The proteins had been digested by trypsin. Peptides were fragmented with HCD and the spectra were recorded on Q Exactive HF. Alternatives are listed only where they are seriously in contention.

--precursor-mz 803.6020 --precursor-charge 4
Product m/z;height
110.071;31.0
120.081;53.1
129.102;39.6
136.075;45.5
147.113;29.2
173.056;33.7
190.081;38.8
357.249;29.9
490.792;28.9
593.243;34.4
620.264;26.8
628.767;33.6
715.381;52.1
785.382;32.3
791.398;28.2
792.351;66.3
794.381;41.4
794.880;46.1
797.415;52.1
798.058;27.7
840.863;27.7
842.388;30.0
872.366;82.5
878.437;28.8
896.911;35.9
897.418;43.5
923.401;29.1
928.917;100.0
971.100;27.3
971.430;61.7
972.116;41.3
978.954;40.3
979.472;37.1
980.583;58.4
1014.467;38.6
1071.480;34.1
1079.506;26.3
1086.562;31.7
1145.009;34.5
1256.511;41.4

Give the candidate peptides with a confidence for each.
DGQEEQHVFDAVIC(+57.02)C(+57.02)SGHYTYPNM(+15.99)PLK
P(correct): 0.99

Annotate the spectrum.
147.113 y1; 357.249 y3; 715.381 y6; 878.437 y7; 792.351 y13^2; 872.366 y14^2; 928.917 y15^2; 1071.480 y18^2; 1145.009 y19^2; 842.388 y21^3; 971.100 y24^3; 173.056 b2; 593.243 b10^2; 1256.511 b11; 628.767 b11^2; 129.102 y1-H2O; 896.911 y15-CH4SO^2; 110.071 imm H; 120.081 imm F; 136.075 imm Y; 897.418 y15-CH4SO^2 isotope; 971.430 y24^3 isotope

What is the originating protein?
Flavin-containing monooxygenase (SMAX5B_017607, A0A2U9C3Z0), residues 420 to 446 (not unique: other genes encoding it, 2).

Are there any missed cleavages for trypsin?
No missed sites.